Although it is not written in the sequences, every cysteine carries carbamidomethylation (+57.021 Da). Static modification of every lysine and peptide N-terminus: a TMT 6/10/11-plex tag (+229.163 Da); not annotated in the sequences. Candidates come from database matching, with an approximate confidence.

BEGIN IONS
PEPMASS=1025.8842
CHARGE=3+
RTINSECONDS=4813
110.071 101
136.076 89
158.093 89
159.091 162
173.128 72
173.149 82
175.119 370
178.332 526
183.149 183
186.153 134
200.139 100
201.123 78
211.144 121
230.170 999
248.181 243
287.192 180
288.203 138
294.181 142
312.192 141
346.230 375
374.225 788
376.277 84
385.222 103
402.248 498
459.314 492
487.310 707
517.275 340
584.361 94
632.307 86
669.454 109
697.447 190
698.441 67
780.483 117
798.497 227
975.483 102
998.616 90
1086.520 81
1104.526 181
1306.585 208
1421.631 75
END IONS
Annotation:
| m/z | ion |
|---|---|
| 175.119 | y1 +R |
| 288.203 | y2 +I |
| 402.248 | y3 +N |
| 517.275 | y4 +D |
| 632.307 | y5 +D |
| 975.483 | y8 +ITE |
| 1104.526 | y9 +E |
| 1306.585 | y11 +SD |
| 1421.631 | y12 +D |
| 287.192 | b1 +G |
| 374.225 | b2 +S |
| 487.310 | b3 +L |
| 584.361 | b4 +P |
| 697.447 | b5 +I |
| 798.497 | b6 +T |
| 998.616 | b8 +VT |
| 158.093 | y1-NH3 |
| 385.222 | y3-NH3 |
| 1086.520 | y9-H2O |
| 780.483 | b6-H2O |
| 346.230 | a2 |
| 459.314 | a3 |
| 669.454 | a5 |
| 173.128 | int. SL-CO |
| 183.149 | int. LP-CO |
| 201.123 | int. SL |
| 211.144 | int. LP |
| 294.181 | int. PIT-H2O |
| 312.192 | int. PIT |
| 159.091 | immonium W |
| 230.170 | tag ion |
Assignment: GSLPITVTWLKDSDEITEDDNIR (confidence 99%)
Modified residues: only the fixed ones
Calculated monoisotopic mass: 3074.6178 Da
Mass error: +4.2 ppm
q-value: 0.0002
Protein: Titin (TTN, Q8WZ42)
Residues: 5438-5460
Residues the ladder does not order: V7-T8, W9-K11, S13-D14, I16-E18

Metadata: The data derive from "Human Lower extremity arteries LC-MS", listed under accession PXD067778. The sample material stems from Homo sapiens. Recorded for this sample: material: lower extremity artery. Protease for the digest: trypsin. Measured on TripleTOF 5600 (HCD).